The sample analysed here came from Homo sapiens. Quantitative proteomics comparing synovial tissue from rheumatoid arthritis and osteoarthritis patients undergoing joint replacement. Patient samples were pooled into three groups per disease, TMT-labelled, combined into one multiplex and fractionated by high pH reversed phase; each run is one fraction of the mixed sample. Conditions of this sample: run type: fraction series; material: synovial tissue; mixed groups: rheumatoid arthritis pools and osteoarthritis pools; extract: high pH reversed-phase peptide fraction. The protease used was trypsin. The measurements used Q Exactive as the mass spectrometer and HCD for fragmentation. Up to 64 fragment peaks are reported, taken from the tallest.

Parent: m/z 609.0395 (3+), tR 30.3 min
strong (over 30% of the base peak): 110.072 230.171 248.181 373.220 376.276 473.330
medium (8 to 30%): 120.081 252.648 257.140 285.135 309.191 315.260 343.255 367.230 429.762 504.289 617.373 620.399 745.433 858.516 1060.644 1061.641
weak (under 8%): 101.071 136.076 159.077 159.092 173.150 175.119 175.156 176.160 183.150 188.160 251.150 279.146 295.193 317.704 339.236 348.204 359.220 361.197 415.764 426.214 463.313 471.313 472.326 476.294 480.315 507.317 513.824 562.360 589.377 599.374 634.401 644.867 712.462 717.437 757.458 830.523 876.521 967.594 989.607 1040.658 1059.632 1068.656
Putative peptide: [TMT6plex]-HHLQIPIHFPK[TMT6plex]
How sure: firm
Not ruled out: n/a
Modified residues: a TMT 6/10/11-plex tag on the N-terminus and a TMT 6/10/11-plex tag on K11
Calculated monoisotopic mass: 1824.0928 Da
Precursor mass error: +2.1 ppm
Explained intensity: 74%
Bond coverage: 9 of 10
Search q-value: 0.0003
Neutral mass: 1824.097 Da
Order not fixed by the main ion series: P6-I7
Fragment matches:
376.276  y1
473.330  y2
620.399  y3
757.458  y4
967.594  y6
367.230  b1
504.289  b2
252.648  b2²⁺
617.373  b3
309.191  b3²⁺
745.433  b4
373.220  b4²⁺
858.516  b5
429.762  b5²⁺
1068.656  b7
339.236  a1
476.294  a2
589.377  a3
717.437  a4
830.523  a5
1040.658  a7
251.150  internal HL
257.140  internal HF-CO
285.135  internal HF
348.204  internal PIH
101.071  immonium Q
110.072  immonium H
120.081  immonium F
230.171  cleaved tag